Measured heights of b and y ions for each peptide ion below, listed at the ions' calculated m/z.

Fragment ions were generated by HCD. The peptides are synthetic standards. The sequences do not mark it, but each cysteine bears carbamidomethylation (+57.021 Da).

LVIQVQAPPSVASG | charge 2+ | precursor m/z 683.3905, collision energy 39
163.071 -> I=97 = y2
213.160 -> I=100 = b2
234.108 -> I=13 = y3
326.244 -> I=19 = b3
454.302 -> I=38 = b4
517.262 -> I=13 = y6
553.371 -> I=26 = b5
614.314 -> I=75 = y7
681.429 -> I=19 = b6
752.466 -> I=79 = b7

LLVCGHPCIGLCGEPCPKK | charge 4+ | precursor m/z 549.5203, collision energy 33
147.113 -> I=22 = y1
227.175 -> I=41 = b2
275.208 -> I=6 = y2
315.176 -> I=22 = y5^2
326.244 -> I=2 = b3
372.261 -> I=46 = y3
408.208 -> I=2 = y7^2
469.223 -> I=3 = b8^2
486.274 -> I=3 = b4
488.223 -> I=16 = y8^2
532.291 -> I=11 = y4
554.276 -> I=8 = b10^2
623.946 -> I=5 = y16^3
629.344 -> I=100 = y5
656.969 -> I=10 = y17^3
758.359 -> I=27 = y13^2
815.408 -> I=49 = y7
855.400 -> I=10 = y15^2
935.415 -> I=22 = y16^2
937.438 -> I=6 = b8
975.439 -> I=48 = y8
1088.523 -> I=3 = y9
1107.544 -> I=13 = b10
1145.544 -> I=10 = y10
1220.628 -> I=2 = b11

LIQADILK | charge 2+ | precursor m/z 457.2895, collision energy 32
147.113 -> I=15 = y1
227.175 -> I=23 = b2
260.197 -> I=20 = y2
355.234 -> I=5 = b3
373.281 -> I=14 = y3
400.747 -> I=5 = y7^2
488.308 -> I=12 = y4
541.298 -> I=13 = b5
559.345 -> I=33 = y5
687.404 -> I=100 = y6
800.488 -> I=22 = y7

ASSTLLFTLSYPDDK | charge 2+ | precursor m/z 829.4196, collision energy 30
147.113 -> I=2 = y1
159.076 -> I=7 = b2
246.108 -> I=1 = b3
262.140 -> I=16 = y2
347.156 -> I=4 = b4
377.167 -> I=5 = y3
460.240 -> I=13 = b5
474.219 -> I=100 = y4
573.324 -> I=6 = b6
637.283 -> I=27 = y5
720.393 -> I=2 = b7
724.315 -> I=35 = y6
821.440 -> I=1 = b8
837.399 -> I=21 = y7
934.524 -> I=1 = b9
938.447 -> I=47 = y8
1085.515 -> I=76 = y9
1198.599 -> I=50 = y10
1311.683 -> I=10 = y11
1412.731 -> I=3 = y12
1499.763 -> I=1 = y13

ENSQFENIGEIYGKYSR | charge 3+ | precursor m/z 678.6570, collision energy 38
175.119 -> I=16 = y1
244.093 -> I=28 = b2
262.151 -> I=3 = y2
387.201 -> I=23 = y6^2
425.214 -> I=25 = y3
443.743 -> I=4 = y7^2
536.775 -> I=14 = y9^2
553.309 -> I=10 = y4
610.331 -> I=50 = y5
650.338 -> I=6 = y11^2
773.394 -> I=65 = y6
886.478 -> I=37 = y7
1015.521 -> I=19 = y8
1072.542 -> I=100 = y9
1185.626 -> I=17 = y10
1299.669 -> I=5 = y11

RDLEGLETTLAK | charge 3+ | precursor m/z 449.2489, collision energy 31
147.113 -> I=16 = y1
218.150 -> I=20 = y2
257.635 -> I=2 = b4^2
272.135 -> I=10 = b2
331.234 -> I=11 = y3
385.219 -> I=24 = b3
432.282 -> I=10 = y4
514.262 -> I=21 = b4
533.329 -> I=27 = y5
571.283 -> I=100 = b5
600.317 -> I=1 = b11^2
662.372 -> I=32 = y6
684.367 -> I=25 = b6
775.456 -> I=2 = y7
813.410 -> I=6 = b7
832.477 -> I=4 = y8

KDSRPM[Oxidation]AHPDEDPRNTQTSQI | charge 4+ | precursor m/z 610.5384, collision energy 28
132.102 -> I=16 = y1
244.129 -> I=3 = b2
244.135 -> I=3 = b4^2
260.160 -> I=9 = y2
448.240 -> I=2 = y4
465.870 -> I=3 = b12^3
470.227 -> I=9 = b8^2
522.775 -> I=4 = y9^2
576.267 -> I=4 = b10^2
664.638 -> I=31 = b17^3
698.302 -> I=100 = b12^2
727.331 -> I=35 = b19^3
732.675 -> I=9 = y19^3
770.017 -> I=22 = b20^3
771.017 -> I=5 = y20^3
939.447 -> I=5 = b8

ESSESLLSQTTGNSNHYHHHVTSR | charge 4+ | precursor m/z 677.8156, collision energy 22
217.082 -> I=15 = b2
304.114 -> I=4 = b3
368.696 -> I=1 = y6^2
433.157 -> I=2 = b4
515.907 -> I=2 = y13^3
520.189 -> I=1 = b5
549.589 -> I=4 = y14^3
583.272 -> I=12 = y15^3
625.958 -> I=12 = y16^3
633.273 -> I=2 = b6
644.308 -> I=1 = y10^2
654.969 -> I=98 = y17^3
692.663 -> I=100 = y18^3
730.358 -> I=38 = y19^3
746.357 -> I=2 = b7
759.369 -> I=57 = y20^3
773.356 -> I=6 = y13^2
802.383 -> I=7 = y21^3
816.371 -> I=2 = b22^3
823.880 -> I=6 = y14^2
831.394 -> I=23 = y22^3
860.404 -> I=4 = y23^3
874.404 -> I=9 = y15^2
938.433 -> I=2 = y16^2
981.949 -> I=4 = y17^2
1038.491 -> I=1 = y18^2

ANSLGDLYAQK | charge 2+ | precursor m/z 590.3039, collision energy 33
147.113 -> I=15 = y1
186.087 -> I=70 = b2
273.119 -> I=47 = b3
275.171 -> I=20 = y2
346.208 -> I=40 = y3
386.203 -> I=1 = b4
443.225 -> I=1 = b5
454.248 -> I=2 = y8^2
497.764 -> I=1 = y9^2
509.272 -> I=25 = y4
558.252 -> I=1 = b6
622.356 -> I=25 = y5
671.336 -> I=1 = b7
737.383 -> I=13 = y6
794.404 -> I=100 = y7
834.399 -> I=1 = b8
907.488 -> I=23 = y8
994.520 -> I=33 = y9
1108.563 -> I=1 = y10

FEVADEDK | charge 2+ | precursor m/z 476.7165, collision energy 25
147.113 -> I=2 = y1
262.140 -> I=7 = y2
277.118 -> I=70 = b2
289.127 -> I=1 = y5^2
338.661 -> I=2 = y6^2
376.187 -> I=6 = b3
391.182 -> I=4 = y3
403.182 -> I=1 = y7^2
447.224 -> I=1 = b4
506.209 -> I=8 = y4
562.251 -> I=1 = b5
577.246 -> I=37 = y5
676.315 -> I=100 = y6
691.293 -> I=1 = b6
805.357 -> I=18 = y7

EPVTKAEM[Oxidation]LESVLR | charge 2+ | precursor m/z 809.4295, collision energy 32
175.119 -> I=39 = y1
227.103 -> I=10 = b2
288.203 -> I=5 = y2
326.171 -> I=10 = b3
427.219 -> I=8 = b4
474.303 -> I=32 = y4
596.324 -> I=28 = y10^2
603.346 -> I=19 = y5
626.351 -> I=5 = b6
646.848 -> I=55 = y11^2
716.430 -> I=26 = y6
744.908 -> I=48 = y13^2
755.393 -> I=6 = b7
863.466 -> I=27 = y7
992.508 -> I=37 = y8
1063.545 -> I=100 = y9
1191.640 -> I=36 = y10
1292.688 -> I=35 = y11
1391.756 -> I=7 = y12

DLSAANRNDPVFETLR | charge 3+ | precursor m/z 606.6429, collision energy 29
175.119 -> I=5 = y1
229.118 -> I=19 = b2
288.203 -> I=1 = y2
316.150 -> I=4 = b3
333.184 -> I=2 = y5^2
387.187 -> I=1 = b4
389.251 -> I=4 = y3
431.245 -> I=5 = y7^2
458.225 -> I=1 = b5
479.223 -> I=1 = b9^2
518.293 -> I=8 = y4
527.749 -> I=2 = b10^2
572.267 -> I=1 = b6
577.283 -> I=1 = b11^2
623.831 -> I=1 = y10^2
665.362 -> I=29 = y5
680.852 -> I=8 = y11^2
716.371 -> I=20 = y12^2
751.889 -> I=24 = y13^2
764.430 -> I=3 = y6
795.405 -> I=100 = y14^2
842.411 -> I=1 = b8
861.483 -> I=22 = y7
957.438 -> I=9 = b9
976.510 -> I=1 = y8
1054.491 -> I=1 = b10
1090.553 -> I=1 = y9
1153.560 -> I=1 = b11

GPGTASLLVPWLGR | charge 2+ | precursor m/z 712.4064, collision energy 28
155.081 -> I=5 = b2
175.119 -> I=1 = y1
212.103 -> I=5 = b3
232.140 -> I=7 = y2
313.151 -> I=12 = b4
345.224 -> I=2 = y3
384.188 -> I=14 = b5
471.220 -> I=4 = b6
584.304 -> I=9 = b7
628.357 -> I=100 = y5
683.896 -> I=3 = y13^2
697.388 -> I=11 = b8
727.425 -> I=42 = y6
796.456 -> I=23 = b9
840.509 -> I=50 = y7
893.509 -> I=1 = b10
953.593 -> I=19 = y8
1040.625 -> I=39 = y9
1079.588 -> I=1 = b11
1111.662 -> I=21 = y10
1192.672 -> I=2 = b12
1212.710 -> I=3 = y11
1269.731 -> I=6 = y12

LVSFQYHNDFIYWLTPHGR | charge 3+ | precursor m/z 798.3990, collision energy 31
175.119 -> I=8 = y1
185.103 -> I=3 = y3^2
213.160 -> I=32 = b2
232.140 -> I=5 = y2
233.630 -> I=11 = y4^2
284.154 -> I=3 = y5^2
300.192 -> I=3 = b3
369.199 -> I=9 = y3
433.735 -> I=3 = y7^2
466.252 -> I=100 = y4
515.267 -> I=5 = y8^2
552.759 -> I=5 = b9^2
567.300 -> I=90 = y5
626.293 -> I=5 = b10^2
680.384 -> I=96 = y6
828.408 -> I=17 = y13^2
866.463 -> I=74 = y7
875.441 -> I=4 = b7
909.939 -> I=4 = y14^2
989.484 -> I=4 = b8
1029.526 -> I=65 = y8
1091.019 -> I=33 = y17^2
1104.511 -> I=19 = b9
1142.611 -> I=4 = y9
1251.579 -> I=36 = b10
1364.663 -> I=26 = b11
1518.749 -> I=5 = y12
1527.727 -> I=18 = b12